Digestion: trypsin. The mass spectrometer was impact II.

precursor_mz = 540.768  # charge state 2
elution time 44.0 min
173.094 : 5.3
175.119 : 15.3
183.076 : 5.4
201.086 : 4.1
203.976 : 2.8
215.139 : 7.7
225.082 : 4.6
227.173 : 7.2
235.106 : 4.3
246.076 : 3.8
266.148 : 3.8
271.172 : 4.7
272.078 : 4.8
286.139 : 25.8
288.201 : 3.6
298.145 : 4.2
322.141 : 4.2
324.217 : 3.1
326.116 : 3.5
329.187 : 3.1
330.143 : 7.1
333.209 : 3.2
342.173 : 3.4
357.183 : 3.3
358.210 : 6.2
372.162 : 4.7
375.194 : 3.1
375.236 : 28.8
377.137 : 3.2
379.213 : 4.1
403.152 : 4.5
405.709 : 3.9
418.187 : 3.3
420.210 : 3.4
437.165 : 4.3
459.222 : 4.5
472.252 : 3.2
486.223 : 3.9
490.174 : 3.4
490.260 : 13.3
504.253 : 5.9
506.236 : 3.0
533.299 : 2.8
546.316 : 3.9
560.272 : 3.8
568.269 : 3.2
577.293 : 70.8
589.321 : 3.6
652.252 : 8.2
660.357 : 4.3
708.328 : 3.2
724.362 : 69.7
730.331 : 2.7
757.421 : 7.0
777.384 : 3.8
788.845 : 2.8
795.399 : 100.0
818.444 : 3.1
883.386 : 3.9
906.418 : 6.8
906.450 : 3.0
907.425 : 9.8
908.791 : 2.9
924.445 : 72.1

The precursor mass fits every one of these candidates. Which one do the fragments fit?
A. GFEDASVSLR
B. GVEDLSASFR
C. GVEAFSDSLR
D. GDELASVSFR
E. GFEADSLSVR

GVEAFSDSLR, labeled C.

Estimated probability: 99%
Matched peaks:
- 175.119: y1
- 288.201: y2
- 375.236: y3
- 490.260: y4
- 577.293: y5
- 724.362: y6
- 795.399: y7
- 924.445: y8
- 286.139: b3
- 357.183: b4
- 504.253: b5
- 906.418: b9
- 271.172: y2-NH3
- 358.210: y3-NH3
- 472.252: y4-H2O
- 560.272: y5-NH3
- 777.384: y7-H2O
- 907.425: y8-NH3
- 173.094: internal EA-CO
- 183.076: internal EA-H2O
- 201.086: internal EA
- 235.106: internal FS
- 437.165: internal FSDS